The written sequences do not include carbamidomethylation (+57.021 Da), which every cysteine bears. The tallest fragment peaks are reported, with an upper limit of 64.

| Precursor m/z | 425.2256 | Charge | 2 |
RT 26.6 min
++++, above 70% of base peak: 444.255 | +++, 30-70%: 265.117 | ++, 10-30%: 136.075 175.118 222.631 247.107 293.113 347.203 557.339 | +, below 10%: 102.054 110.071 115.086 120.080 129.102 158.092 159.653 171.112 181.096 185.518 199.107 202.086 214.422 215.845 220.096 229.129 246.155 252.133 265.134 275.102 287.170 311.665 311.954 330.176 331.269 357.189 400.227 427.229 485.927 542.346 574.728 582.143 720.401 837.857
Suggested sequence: EYLPTAR, confident
Modifications: none
Formula: C38H60N10O12
Theoretical neutral mass: 848.4392 Da
Bonds covered: 6 of 6
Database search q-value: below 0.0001
Taxon: Flavobacterium johnsoniae
Observed mass: 848.437 Da
Residues the ladder does not order: none
Ion assignments: 175.118 y1, 246.155 y2, 347.203 y3, 444.255 y4, 222.631 y4^2, 557.339 y5, 720.401 y6, 293.113 b2, 158.092 y1-NH3, 229.129 y2-NH3, 330.176 y3-NH3, 427.229 y4-NH3, 275.102 b2-H2O, 102.054 a1, 265.117 a2, 171.112 int PT-CO, 181.096 int PT-H2O, 199.107 int PT, 136.075 immonium Y

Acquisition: The sample under study is from Flavobacterium johnsoniae UW101. Sample details: strain: UW101; extract: SDS-PAGE gel bands, trypsin digest. The peptides result from digestion with trypsin. For these measurements the instrument was Orbitrap Fusion Lumos.